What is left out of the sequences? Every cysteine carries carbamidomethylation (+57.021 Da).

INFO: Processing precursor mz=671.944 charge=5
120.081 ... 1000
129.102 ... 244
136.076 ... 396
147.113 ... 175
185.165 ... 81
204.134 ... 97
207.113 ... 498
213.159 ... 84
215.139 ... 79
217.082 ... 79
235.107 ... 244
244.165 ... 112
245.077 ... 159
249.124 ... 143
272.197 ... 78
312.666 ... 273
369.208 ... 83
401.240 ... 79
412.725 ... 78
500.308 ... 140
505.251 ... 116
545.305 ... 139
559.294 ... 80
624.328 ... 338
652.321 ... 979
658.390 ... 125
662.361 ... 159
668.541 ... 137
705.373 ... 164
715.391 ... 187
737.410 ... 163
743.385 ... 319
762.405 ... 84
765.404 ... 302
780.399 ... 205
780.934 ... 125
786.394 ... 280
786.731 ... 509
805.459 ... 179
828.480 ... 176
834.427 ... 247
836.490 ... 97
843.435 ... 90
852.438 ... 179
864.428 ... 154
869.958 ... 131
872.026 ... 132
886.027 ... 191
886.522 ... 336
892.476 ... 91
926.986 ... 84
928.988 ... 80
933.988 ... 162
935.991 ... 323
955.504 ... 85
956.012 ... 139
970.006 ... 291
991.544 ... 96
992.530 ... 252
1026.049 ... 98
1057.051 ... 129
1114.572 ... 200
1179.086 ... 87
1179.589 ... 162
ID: SRGFGFLSFEDEISVERVTQEHFINLNGK
Chance of being right: 90%
Could also be: none close
Modified residues: none
Molecular formula: C150H227N41O47
Monoisotopic mass: 3354.6633 Da
Bond coverage: 15 of 28
Protein's organism: Trichoplusia ni
Observed mass: 3354.684 Da
Matched peaks: 120.081 imm(F); 129.102 y_1-H2O+; 147.113 y_1+; 204.134 y_2+; 207.113 int SF-CO; 217.082 int ED-CO; 235.107 int SF; 245.077 int ED; 505.251 b_5+; 545.305 y_5+; 624.328 y_16+++; 652.321 b_6+; 658.390 y_6+; 668.541 precursor-NH3^5; 737.410 a_7+; 743.385 y_19+++; 765.404 b_7+; 786.394 y_20+++; 786.731 y_20+++ M+1; 805.459 y_7+; 834.427 b_8-H2O+; 852.438 b_8+; 864.428 y_22+++; 892.476 y_15++; 926.986 y_16-H2O++; 935.991 y_16++; 992.530 y_17++; 1057.051 y_18++; 1114.572 y_19++; 1179.086 y_20++; 1179.589 y_20++ M+1

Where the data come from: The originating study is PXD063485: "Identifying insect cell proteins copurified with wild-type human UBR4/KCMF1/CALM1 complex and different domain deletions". The sample material stems from Trichoplusia ni. Recorded for this sample: strain: High Five cells; material: purified recombinant human UBR4/KCMF1/CALM1 complex with copurified insect proteins; extract: HisTrap affinity and size-exclusion purification. Digestion: trypsin. Which instrument and fragmentation? Orbitrap Exploris 480 and HCD.